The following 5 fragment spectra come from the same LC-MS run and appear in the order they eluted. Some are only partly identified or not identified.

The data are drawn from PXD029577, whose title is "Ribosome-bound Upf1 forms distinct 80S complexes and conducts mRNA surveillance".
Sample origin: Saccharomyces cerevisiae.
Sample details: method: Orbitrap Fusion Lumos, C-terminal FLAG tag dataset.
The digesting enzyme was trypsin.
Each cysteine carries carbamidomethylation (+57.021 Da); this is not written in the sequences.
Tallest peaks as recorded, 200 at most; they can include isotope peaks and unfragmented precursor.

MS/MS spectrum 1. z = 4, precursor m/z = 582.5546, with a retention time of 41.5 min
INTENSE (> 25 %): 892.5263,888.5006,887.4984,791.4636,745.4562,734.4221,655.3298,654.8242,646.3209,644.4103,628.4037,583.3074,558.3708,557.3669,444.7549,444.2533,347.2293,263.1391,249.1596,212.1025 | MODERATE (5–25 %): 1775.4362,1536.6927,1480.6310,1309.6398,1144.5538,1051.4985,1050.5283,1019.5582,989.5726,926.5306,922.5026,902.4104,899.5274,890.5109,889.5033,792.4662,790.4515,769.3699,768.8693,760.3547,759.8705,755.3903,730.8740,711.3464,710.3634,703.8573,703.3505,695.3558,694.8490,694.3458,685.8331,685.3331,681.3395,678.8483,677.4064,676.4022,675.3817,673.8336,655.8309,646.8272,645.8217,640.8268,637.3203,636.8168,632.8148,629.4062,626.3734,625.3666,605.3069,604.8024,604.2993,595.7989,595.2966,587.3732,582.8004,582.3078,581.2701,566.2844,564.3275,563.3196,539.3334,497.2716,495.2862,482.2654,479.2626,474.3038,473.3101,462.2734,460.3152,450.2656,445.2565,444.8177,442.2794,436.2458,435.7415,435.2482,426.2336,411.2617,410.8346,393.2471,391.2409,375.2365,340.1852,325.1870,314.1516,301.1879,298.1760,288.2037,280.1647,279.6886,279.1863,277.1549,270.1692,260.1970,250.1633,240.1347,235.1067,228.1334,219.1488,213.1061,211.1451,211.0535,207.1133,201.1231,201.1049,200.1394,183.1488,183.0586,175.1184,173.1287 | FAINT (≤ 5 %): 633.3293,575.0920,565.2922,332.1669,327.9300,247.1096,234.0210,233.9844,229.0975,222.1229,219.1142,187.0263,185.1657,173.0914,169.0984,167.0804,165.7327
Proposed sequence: EKDELLHVQDTPMYAPISLK - 90%
Peaks accounted for: [(260.1970, "y2"), (347.2293, "y3"), (460.3152, "y4"), (557.3669, "y5"), (279.1863, "y5++"), (628.4037, "y6"), (791.4636, "y7"), (922.5026, "y8"), (1019.5582, "y9"), (604.2993, "b10++"), (654.8242, "b11++"), (703.3505, "b12++"), (768.8693, "b13++"), (673.8336, "y12-NH3++"), (240.1347, "b2-H2O"), (710.3634, "b6-H2O"), (711.3464, "b6-NH3"), (595.2966, "b10-H2O++"), (645.8217, "b11-H2O++"), (694.3458, "b12-H2O++"), (759.8705, "b13-H2O++"), (760.3547, "b13-NH3++"), (280.1647, "int PIS-H2O"), (298.1760, "int PIS"), (411.2617, "int PISL"), (279.6886, "y5++ iso1"), (558.3708, "y5 iso1"), (595.7989, "b10-H2O++ iso1"), (604.8024, "b10++ iso1"), (605.3069, "b10++ iso2"), (629.4062, "y6 iso1"), (646.3209, "b11-H2O++ iso1"), (646.8272, "b11-H2O++ iso2"), (655.3298, "b11++ iso1"), (655.8309, "b11++ iso2"), (694.8490, "b12-H2O++ iso1"), (695.3558, "b12-H2O++ iso2"), (703.8573, "b12++ iso1"), (769.3699, "b13++ iso1"), (792.4662, "y7 iso1")]

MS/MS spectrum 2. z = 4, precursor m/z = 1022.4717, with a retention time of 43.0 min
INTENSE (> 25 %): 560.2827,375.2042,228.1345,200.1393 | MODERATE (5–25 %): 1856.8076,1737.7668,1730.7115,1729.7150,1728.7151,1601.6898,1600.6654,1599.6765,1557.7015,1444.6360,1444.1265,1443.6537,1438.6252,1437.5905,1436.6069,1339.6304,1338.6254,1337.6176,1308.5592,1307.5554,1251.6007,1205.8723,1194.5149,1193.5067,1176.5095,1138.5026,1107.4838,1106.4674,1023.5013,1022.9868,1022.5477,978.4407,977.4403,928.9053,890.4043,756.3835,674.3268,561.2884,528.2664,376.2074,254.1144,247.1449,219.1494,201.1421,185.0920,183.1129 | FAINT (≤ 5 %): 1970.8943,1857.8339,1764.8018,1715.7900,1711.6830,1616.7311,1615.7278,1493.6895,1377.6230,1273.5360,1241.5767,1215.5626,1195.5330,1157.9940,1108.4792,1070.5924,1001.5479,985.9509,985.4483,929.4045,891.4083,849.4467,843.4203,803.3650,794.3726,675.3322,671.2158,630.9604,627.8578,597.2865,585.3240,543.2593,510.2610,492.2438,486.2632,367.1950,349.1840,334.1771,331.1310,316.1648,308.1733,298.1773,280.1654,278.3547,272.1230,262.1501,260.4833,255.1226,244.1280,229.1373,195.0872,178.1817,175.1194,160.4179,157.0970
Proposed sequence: NIFVSPSLTEIDKVDDNDDLKEYENSESSENPNSSR - 99%
Peaks accounted for: [(175.1194, "y1"), (262.1501, "y2"), (349.1840, "y3"), (560.2827, "y5"), (674.3268, "y6"), (803.3650, "y7"), (890.4043, "y8"), (977.4403, "y9"), (1106.4674, "y10"), (1193.5067, "y11"), (1307.5554, "y12"), (1436.6069, "y13"), (1599.6765, "y14"), (1728.7151, "y15"), (1856.8076, "y16"), (928.9053, "y16++"), (985.4483, "y17++"), (228.1345, "b2"), (375.2042, "b3"), (1138.5026, "b30+++"), (1176.5095, "b31+++"), (543.2593, "y5-NH3"), (1711.6830, "y15-NH3"), (200.1393, "a2"), (157.0970, "int SP-CO"), (185.0920, "int SP"), (219.1494, "int FV-CO"), (247.1449, "int FV"), (280.1654, "int PSL-H2O"), (298.1773, "int PSL"), (334.1771, "int FVS"), (486.2632, "int EIDK"), (528.2664, "int PSLTE"), (201.1421, "a2 iso1"), (229.1373, "b2 iso1"), (376.2074, "b3 iso1"), (561.2884, "y5 iso1"), (675.3322, "y6 iso1"), (891.4083, "y8 iso1"), (929.4045, "y16++ iso1"), (978.4407, "y9 iso1"), (985.9509, "y17++ iso1"), (1194.5149, "y11 iso1"), (1308.5592, "y12 iso1"), (1729.7150, "y15 iso1"), (1730.7115, "y15 iso2")]

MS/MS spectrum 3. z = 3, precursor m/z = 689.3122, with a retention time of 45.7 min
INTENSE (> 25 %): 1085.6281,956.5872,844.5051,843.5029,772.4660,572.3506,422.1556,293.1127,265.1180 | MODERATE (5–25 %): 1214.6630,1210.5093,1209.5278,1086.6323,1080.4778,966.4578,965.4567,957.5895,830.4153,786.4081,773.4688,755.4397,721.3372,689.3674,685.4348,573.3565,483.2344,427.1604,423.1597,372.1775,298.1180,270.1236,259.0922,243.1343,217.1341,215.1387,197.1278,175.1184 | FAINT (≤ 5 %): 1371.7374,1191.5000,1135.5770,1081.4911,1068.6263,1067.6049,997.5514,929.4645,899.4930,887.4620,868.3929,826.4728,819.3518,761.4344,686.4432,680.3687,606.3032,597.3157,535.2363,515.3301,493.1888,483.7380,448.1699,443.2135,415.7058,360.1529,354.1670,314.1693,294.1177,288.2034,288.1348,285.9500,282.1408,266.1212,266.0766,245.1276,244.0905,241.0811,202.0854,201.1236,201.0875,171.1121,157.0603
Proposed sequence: EWEVAEIEDPFDSDEKK - 90%
Peaks accounted for: [(606.3032, "y5"), (721.3372, "y6"), (868.3929, "y7"), (965.4567, "y8"), (483.2344, "y8++"), (1080.4778, "y9"), (1209.5278, "y10"), (1191.5000, "y10-H2O"), (298.1180, "b2-H2O"), (427.1604, "b3-H2O"), (288.1348, "a2"), (483.7380, "y8++ iso1"), (966.4578, "y8 iso1")]

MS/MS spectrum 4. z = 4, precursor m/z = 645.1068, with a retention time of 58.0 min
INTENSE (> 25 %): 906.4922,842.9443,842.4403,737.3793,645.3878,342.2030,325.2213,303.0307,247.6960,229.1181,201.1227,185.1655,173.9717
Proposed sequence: IDLVEPVKPFIEQMHVELAELK - 60%; alternatively none of these - 40%
Peaks accounted for: [(842.4403, "y14++"), (906.4922, "y15++"), (229.1181, "b2"), (342.2030, "b3"), (201.1227, "a2"), (325.2213, "int PVK"), (842.9443, "y14++ iso1")]

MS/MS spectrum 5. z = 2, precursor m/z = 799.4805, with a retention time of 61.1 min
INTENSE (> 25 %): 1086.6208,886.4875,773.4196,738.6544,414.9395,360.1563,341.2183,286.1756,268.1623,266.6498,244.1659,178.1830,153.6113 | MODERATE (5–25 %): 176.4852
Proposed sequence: VVSLLSILIASPTER - 90%
Peaks accounted for: [(773.4196, "y7"), (886.4875, "y8"), (1086.6208, "y10"), (286.1756, "b3"), (268.1623, "b3-H2O")]